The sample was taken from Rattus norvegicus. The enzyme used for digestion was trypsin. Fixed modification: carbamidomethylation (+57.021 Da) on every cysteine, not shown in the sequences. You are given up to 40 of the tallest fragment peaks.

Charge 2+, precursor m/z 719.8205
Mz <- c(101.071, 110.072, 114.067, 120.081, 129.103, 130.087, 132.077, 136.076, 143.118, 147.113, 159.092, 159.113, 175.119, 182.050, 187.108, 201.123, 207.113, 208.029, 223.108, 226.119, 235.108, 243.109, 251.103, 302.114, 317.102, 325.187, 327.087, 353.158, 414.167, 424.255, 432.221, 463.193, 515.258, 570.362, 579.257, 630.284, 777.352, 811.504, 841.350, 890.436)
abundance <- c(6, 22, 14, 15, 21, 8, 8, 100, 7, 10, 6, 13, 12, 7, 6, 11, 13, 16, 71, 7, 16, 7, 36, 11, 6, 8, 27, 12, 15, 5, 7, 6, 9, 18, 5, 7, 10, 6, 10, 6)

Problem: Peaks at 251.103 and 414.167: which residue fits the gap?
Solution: The difference is 163.064, which corresponds to tyrosine (Y), residue mass 163.063.

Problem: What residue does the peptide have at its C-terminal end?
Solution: Lysine, K.

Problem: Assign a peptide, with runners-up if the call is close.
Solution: SYYAIFDM[Oxidation]GNNK
Conf.: 99%
Next best: n/a

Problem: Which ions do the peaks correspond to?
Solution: 120.081 = imm(F), 129.103 = y1-H2O, 130.087 = y1-NH3, 136.076 = imm(Y), 147.113 = y1, 207.113 = int(YA-CO), 223.108 = a2, 235.108 = int(YA), 251.103 = b2, 414.167 = b3, 432.221 = y4, 515.258 = y5-CH4SO, 579.257 = y5, 630.284 = y6-CH4SO, 777.352 = y7-CH4SO, 841.350 = y7, 890.436 = y8-CH4SO

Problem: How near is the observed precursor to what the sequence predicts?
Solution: Error +2.1 ppm vs. calculated m/z 719.8190.

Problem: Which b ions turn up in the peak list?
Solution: b2 and b3.

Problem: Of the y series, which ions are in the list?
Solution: y1, y4, y5 and y7.